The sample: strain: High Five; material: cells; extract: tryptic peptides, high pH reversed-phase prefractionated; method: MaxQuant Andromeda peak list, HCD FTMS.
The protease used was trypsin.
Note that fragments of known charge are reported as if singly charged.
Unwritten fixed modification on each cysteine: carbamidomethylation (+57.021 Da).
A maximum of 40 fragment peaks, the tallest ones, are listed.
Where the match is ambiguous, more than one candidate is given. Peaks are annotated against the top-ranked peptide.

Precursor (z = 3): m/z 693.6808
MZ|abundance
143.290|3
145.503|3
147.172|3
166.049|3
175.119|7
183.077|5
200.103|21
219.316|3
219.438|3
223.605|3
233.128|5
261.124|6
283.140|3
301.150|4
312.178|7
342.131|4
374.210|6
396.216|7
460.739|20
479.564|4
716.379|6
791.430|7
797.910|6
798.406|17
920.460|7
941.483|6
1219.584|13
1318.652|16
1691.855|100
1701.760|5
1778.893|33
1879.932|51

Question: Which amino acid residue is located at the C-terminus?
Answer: R (arginine).

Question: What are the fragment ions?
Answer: y1 175.119; y2 312.178; y6 791.430; y6(2+) 396.216; y7(2+) 460.739; y10 1219.584; y11 1318.652; y12(2+) 716.379; y13(2+) 797.910; y14 1691.855; y15 1778.893; y16 1879.932; b2 200.103; b3 301.150; b2-NH3 183.077; b3-H2O 283.140; int(PY-CO) 233.128; int(PY) 261.124; int(PDE) 342.131; int(PYI) 374.210

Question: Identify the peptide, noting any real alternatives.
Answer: AQTSPYIVSPDEPPREHR (confidence 99%)